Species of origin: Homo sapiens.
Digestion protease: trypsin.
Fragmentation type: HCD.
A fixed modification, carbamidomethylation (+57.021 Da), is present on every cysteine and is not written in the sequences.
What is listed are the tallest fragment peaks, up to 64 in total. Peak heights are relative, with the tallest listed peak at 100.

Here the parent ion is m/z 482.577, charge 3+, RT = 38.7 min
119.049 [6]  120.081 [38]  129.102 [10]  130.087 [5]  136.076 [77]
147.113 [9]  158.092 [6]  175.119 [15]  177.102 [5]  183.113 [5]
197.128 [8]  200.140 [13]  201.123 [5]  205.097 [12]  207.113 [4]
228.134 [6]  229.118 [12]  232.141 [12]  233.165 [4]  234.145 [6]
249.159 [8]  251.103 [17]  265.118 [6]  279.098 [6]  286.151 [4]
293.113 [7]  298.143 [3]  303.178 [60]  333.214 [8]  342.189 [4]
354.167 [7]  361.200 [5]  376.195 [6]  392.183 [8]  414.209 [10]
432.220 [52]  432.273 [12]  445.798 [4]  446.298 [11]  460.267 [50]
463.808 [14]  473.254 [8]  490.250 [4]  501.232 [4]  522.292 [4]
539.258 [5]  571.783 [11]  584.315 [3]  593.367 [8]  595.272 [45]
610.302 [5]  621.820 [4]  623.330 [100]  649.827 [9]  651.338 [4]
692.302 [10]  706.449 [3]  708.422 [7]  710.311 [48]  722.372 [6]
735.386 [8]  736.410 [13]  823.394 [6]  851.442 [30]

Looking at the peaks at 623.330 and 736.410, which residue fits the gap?
The gap amounts to 113.080; the matching residue is leucine or isoleucine (L/I) at residue mass 113.084.

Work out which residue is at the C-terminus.
Arginine, i.e. R.

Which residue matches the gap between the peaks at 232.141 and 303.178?
Spacing 71.037 -> alanine (A), residue mass 71.037.

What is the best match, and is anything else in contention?
RFGVYLDYEAGR (high)

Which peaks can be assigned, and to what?
623.330 [b5]; 136.076 [immonium Y]; 303.178 [y3]; 432.220 [y4]; 460.267 [b4]; 710.311 [y6]; 120.081 [immonium F]; 851.442 [b7]; 251.103 [int DY-CO]; 175.119 [y1]; 736.410 [b6]; 432.273 [a4]; 229.118 [int LD]; 205.097 [int FG]; 232.141 [y2]; 571.783 [y10^2]; 414.209 [y4-H2O]; 692.302 [y6-H2O]; 392.183 [int YLD]; 293.113 [int YE]; 708.422 [a6]; 265.118 [int YE-CO]; 158.092 [y1-NH3]; 279.098 [int DY]; 823.394 [y7]; 177.102 [int FG-CO]; 361.200 [b3]; 201.123 [int LD-CO]; 286.151 [y3-NH3]; 298.143 [y5^2]

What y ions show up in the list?
y1, y2, y3, y4, y5, y6, y7 and y10.

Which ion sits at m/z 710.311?
At m/z 710.311 the ion is y6, which denotes the last 6 residues (DYEAGR), charge 1+.

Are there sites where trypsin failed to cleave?
1 missed, following R1.